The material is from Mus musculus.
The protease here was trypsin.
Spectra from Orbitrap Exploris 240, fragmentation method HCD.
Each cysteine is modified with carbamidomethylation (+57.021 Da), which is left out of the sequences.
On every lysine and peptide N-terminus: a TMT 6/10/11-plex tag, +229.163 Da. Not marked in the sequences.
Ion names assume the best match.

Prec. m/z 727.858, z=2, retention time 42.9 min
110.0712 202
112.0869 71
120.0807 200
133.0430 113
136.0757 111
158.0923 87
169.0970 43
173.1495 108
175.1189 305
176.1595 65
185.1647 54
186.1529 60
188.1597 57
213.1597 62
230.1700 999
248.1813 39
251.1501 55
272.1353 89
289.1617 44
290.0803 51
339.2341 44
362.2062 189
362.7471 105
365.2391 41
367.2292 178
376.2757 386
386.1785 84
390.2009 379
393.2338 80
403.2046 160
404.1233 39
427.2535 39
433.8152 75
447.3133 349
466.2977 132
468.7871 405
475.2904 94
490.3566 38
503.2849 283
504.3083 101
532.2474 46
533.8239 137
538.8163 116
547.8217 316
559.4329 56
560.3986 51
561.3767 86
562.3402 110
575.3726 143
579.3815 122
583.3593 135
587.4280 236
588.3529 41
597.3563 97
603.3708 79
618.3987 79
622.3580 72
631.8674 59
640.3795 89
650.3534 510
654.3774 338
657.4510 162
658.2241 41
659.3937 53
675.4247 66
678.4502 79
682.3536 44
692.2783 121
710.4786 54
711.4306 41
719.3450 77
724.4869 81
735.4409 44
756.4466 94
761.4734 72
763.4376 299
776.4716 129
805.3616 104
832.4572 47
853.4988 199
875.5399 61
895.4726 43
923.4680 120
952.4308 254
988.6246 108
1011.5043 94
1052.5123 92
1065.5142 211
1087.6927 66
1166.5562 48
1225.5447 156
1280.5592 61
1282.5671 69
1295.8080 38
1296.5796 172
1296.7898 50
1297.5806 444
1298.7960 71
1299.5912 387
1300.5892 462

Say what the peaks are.
230.1700 → cleaved tag
650.3534 → b3
390.2009 → b1
175.1189 → y1
763.4376 → b4
503.2849 → b2
952.4308 → y7
1065.5142 → y8
120.0807 → imm F
362.2062 → a1
403.2046 → y3
692.2783 → y5
923.4680 → b5
133.0430 → imm C(cam)
805.3616 → y6
475.2904 → a2
1052.5123 → b6
272.1353 → y2-NH3
158.0923 → y1-NH3
386.1785 → y3-NH3
719.3450 → precursor-NH3^2
622.3580 → a3
112.0869 → imm R-NH3
1166.5562 → b7
532.2474 → y4
289.1617 → y2
735.4409 → a4
895.4726 → a5
404.1233 → int CEN

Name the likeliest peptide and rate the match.
1. CIFICENNR, 0.99